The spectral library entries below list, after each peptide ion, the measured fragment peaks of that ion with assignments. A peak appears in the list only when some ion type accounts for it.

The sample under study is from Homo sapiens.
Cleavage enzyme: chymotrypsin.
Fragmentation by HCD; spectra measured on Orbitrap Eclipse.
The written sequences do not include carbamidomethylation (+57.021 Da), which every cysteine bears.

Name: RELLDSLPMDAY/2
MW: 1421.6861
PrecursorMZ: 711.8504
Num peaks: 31
136.076 6 Imm-Y
159.076 3 internal DA-CO
182.081 17 y(1)
187.071 4 internal DA
201.106 8 internal PM-CO
229.101 7 internal PM
253.118 8 y(2)
318.112 2 internal MDA
344.128 55 internal PMD
368.146 2 y(3)
399.234 1 b(3)
405.231 2 b(7)-H2O++
414.235 1 b(7)++
415.165 17 internal PMDA
457.212 1 internal LPMD
462.762 2 b(8)++
512.320 4 b(4)
578.229 5 y(5)-H2O
596.240 21 y(5)
610.321 1 b(5)-NH3
627.347 16 b(5)
696.368 6 b(6)-H2O
714.380 23 b(6)
799.469 41 a(7)
809.452 9 b(7)-H2O
827.463 100 b(7)
1027.561 7 a(9)
1055.554 11 b(9)
1153.565 1 b(10)-NH3
1170.582 31 b(10)
1241.616 8 b(11)
Estimated probability: 0.99

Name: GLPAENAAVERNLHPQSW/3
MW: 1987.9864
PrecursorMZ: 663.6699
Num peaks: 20
143.117 54 a(2)
171.112 11 b(2)
205.096 10 y(1)
292.129 15 y(2)
298.139 12 internal PAE
313.150 23 internal PQS
499.234 10 y(4)-H2O
500.215 19 y(4)-NH3
517.240 100 y(4)
603.303 7 b(12)-NH3++
606.967 51 y(16)+++
636.293 8 b(7)-NH3
654.301 7 y(5)
668.843 7 y(11)++
761.377 13 y(13)++
825.902 28 y(14)++
852.911 8 y(15)-NH3++
861.421 56 y(15)++
909.947 41 y(16)++
1205.601 40 b(12)-NH3
Estimated probability: 0.99

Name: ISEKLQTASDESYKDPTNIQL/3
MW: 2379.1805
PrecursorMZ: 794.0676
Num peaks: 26
132.102 7 y(1)
173.128 8 a(2)
201.123 11 b(2)
242.150 100 y(2)-H2O
243.133 25 y(2)-NH3
260.161 15 y(2)
312.155 6 b(3)-H2O
313.151 10 internal PTN
353.219 20 internal EKL-H2O
355.234 7 y(3)-H2O
371.229 15 internal EKL
426.234 7 internal PTNI
458.260 6 b(4)
499.292 5 internal EKLQ
571.346 16 b(5)
699.405 11 b(6)
800.453 6 b(7)
848.409 16 b(15)++
871.490 10 b(8)
938.454 12 b(17)-H2O++
947.464 7 b(17)++
995.475 5 b(18)-H2O++
995.978 8 b(18)-NH3++
1004.484 25 b(18)++
1073.540 10 b(10)
1695.811 10 b(15)
Estimated probability: 0.99

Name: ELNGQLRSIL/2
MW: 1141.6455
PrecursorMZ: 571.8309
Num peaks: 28
132.102 16 y(1)
172.072 3 internal NG
173.128 24 internal SI-CO
201.123 10 internal SI
215.139 91 a(2)
225.123 18 b(2)-H2O
228.134 5 internal LN
243.134 17 b(2)
245.186 4 y(2)
300.130 7 internal NGQ
339.166 18 b(3)-H2O
396.188 14 b(4)-H2O
413.215 5 internal LNGQ
488.319 25 y(4)
524.248 4 b(5)-H2O
601.403 37 y(5)
729.461 15 y(6)
786.482 58 y(7)
793.429 9 b(7)-H2O
811.443 5 b(7)
870.479 4 a(8)
880.462 21 b(8)-H2O
883.499 13 y(8)-NH3
898.473 14 b(8)
900.524 100 y(8)
983.559 3 a(9)
993.544 10 b(9)-H2O
1011.557 6 b(9)
Estimated probability: 0.99

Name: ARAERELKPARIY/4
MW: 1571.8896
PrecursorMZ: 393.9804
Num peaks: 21
136.075 30 Imm-Y
182.081 15 y(1)
211.119 33 b(2)-NH3
228.145 10 b(2)
292.667 46 b(5)++
310.181 21 y(5)++
325.198 22 internal PAR
357.189 99 b(6)++
413.731 19 b(7)++
426.918 11 b(11)+++
427.249 13 b(11)+++ 13C
428.226 14 b(4)
433.254 12 y(3)-H2O
434.241 11 y(3)-NH3
451.266 18 y(3)
477.778 57 b(8)++
522.304 82 y(4)
567.301 11 b(5)-NH3
619.356 100 y(5)
696.346 25 b(6)-NH3
809.425 10 b(7)-NH3
Estimated probability: 0.99

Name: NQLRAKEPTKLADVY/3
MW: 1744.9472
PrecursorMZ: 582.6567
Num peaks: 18
136.075 88 Imm-Y
182.081 100 y(1)
226.082 10 b(2)-NH3
243.109 23 b(2)
327.203 11 internal PTK
411.734 16 b(7)-H2O++
420.738 31 b(7)++
631.371 20 b(11)-H2O++
640.373 15 b(11)++
675.897 27 b(12)++
711.426 29 b(6)
724.402 11 b(13)-H2O++
724.903 15 b(13)-NH3++
733.411 60 b(13)++
782.945 48 b(14)++
812.478 11 a(7)
840.469 58 b(7)
906.493 18 y(8)
Estimated probability: 0.99